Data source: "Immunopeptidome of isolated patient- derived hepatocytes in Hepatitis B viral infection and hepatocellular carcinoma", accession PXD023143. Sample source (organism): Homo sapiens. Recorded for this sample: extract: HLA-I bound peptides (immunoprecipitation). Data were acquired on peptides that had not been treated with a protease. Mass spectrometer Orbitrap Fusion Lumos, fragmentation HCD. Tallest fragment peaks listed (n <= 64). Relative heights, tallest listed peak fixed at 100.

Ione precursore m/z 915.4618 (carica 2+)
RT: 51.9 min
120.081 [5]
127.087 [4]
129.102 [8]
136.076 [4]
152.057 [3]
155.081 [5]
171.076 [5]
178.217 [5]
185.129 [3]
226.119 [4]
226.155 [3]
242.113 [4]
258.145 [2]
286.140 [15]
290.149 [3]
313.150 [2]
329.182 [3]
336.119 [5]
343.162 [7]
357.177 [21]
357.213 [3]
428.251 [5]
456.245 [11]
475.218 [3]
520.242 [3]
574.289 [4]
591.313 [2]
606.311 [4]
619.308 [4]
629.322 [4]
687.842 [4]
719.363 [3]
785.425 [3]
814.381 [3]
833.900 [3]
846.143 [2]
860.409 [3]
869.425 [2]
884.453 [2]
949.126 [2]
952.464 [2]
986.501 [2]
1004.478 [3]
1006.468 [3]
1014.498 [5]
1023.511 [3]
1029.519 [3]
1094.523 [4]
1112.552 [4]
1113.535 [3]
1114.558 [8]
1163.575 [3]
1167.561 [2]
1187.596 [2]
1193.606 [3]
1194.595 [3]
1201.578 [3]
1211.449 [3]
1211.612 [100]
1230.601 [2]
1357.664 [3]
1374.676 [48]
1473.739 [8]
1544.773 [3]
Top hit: GDIAVYPSGNARPTGGAGAV
Estimated confidence: 90%
Calculated monoisotopic mass: 1828.9068 Da
Precursor error: +1.2 ppm
Explained intensity: 66%
From protein: Hydroxymethylglutaryl-CoA synthase, mitochondrial (HMGCS2, P54868)
Protein positions: 195-214
Protein's organism: Homo sapiens
Residues the ladder does not order: G1-I3, S8-G9, N10-A11, P13-V20
Fragment assignments: 136.076 -> imm(Y) | 185.129 -> internal IA | 242.113 -> internal PSG | 258.145 -> a3 | 286.140 -> b3 | 313.150 -> internal PTGG | 329.182 -> a4 | 357.177 -> b4 | 428.251 -> a5 | 456.245 -> b5 | 591.313 -> a6 | 606.311 -> y14^2 | 619.308 -> b6 | 629.322 -> y8 | 687.842 -> y15^2 | 785.425 -> y9 | 860.409 -> b9 | 1114.558 -> y13 | 1193.606 -> y14-18 | 1194.595 -> y14-17 | 1211.612 -> y14 | 1374.676 -> y15 | 1473.739 -> y16 | 1544.773 -> y17